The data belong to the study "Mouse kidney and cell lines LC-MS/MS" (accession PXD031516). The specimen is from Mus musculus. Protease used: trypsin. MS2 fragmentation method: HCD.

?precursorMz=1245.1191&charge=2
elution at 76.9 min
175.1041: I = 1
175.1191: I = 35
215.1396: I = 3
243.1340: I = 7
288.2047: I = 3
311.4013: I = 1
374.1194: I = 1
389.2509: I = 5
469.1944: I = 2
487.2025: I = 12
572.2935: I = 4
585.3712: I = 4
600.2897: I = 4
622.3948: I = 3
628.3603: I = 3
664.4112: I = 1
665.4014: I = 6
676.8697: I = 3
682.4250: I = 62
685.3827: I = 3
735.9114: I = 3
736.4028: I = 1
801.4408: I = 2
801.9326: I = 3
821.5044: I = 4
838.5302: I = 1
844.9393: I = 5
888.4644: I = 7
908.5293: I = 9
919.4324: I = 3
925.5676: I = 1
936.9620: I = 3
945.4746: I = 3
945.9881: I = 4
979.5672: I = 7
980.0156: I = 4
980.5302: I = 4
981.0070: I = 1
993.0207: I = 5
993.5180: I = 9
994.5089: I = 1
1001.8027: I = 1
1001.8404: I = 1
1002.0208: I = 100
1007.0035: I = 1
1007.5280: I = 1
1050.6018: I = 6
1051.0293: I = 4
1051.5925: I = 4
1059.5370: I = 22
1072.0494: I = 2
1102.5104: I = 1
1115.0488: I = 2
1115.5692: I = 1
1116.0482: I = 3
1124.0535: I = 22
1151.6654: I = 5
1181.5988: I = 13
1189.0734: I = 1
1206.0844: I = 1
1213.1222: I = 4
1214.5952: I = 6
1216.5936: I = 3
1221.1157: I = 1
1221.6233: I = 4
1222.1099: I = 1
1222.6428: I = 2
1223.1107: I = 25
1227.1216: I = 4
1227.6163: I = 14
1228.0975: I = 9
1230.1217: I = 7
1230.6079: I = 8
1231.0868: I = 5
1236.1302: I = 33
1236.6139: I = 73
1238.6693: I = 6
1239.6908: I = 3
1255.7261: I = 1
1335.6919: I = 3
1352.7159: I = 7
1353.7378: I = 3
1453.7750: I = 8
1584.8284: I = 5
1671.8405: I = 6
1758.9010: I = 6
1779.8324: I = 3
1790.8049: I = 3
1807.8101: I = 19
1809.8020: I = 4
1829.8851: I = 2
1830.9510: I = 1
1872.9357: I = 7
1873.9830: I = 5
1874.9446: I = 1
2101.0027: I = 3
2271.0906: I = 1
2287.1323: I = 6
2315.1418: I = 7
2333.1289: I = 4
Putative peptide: LEEDINSSMTNSTAASRPPVTLR (99%)
PTMs: none
Elemental formula: C102H173N31O39S
Error: +0.4 ppm
Cleavages seen: 17 of 22
Source protein: Poly(rC)-binding protein 1 (Pcbp1, P60335)
Protein's organism: Mus musculus
Precursor neutral mass: 2488.224 Da
Order not shown by the fragments: L1-E2, S12-A15, P19-V20
Labelled peaks: 175.12 [y1] | 215.14 [a2] | 243.13 [b2] | 288.20 [y2] | 374.12 [internal EED] | 389.25 [y3] | 469.19 [b4-H2O] | 487.20 [b4] | 572.29 [a5] | 585.37 [y5] | 600.29 [b5] | 628.36 [y12²⁺] | 664.41 [y6-H2O] | 665.40 [y6-NH3] | 676.87 [y13-NH3²⁺] | 682.43 [y6] | 685.38 [y13²⁺] | 735.91 [y14²⁺] | 801.44 [y15²⁺] | 821.50 [y7-NH3] | 838.53 [y7] | 844.94 [y16²⁺] | 888.46 [y17²⁺] | 908.53 [y8-NH3] | 925.57 [y8] | 936.96 [y18-NH3²⁺] | 945.47 [y18²⁺] | 979.57 [y9-NH3] | 993.02 [y19-H2O²⁺] | 993.52 [y19-NH3²⁺] | 1002.02 [y19²⁺] | 1050.60 [y10-NH3] | 1051.03 [y20-NH3²⁺] | 1059.54 [y20²⁺] | 1115.05 [y21-H2O²⁺] | 1124.05 [y21²⁺] | 1151.67 [y11-NH3] | 1236.13 [parent-H2O²⁺] | 1236.61 [parent-NH3²⁺] | 1238.67 [y12-NH3] | 1255.73 [y12] | 1352.72 [y13-NH3] | 1453.78 [y14-NH3] | 1584.83 [y15-NH3] | 1671.84 [y16-NH3] | 1758.90 [y17-NH3] | 1779.83 [a17] | 1790.80 [b17-NH3] | 1807.81 [b17] | 1872.94 [y18-NH3] | 2101.00 [b20] | 2287.13 [a22] | 2315.14 [b22]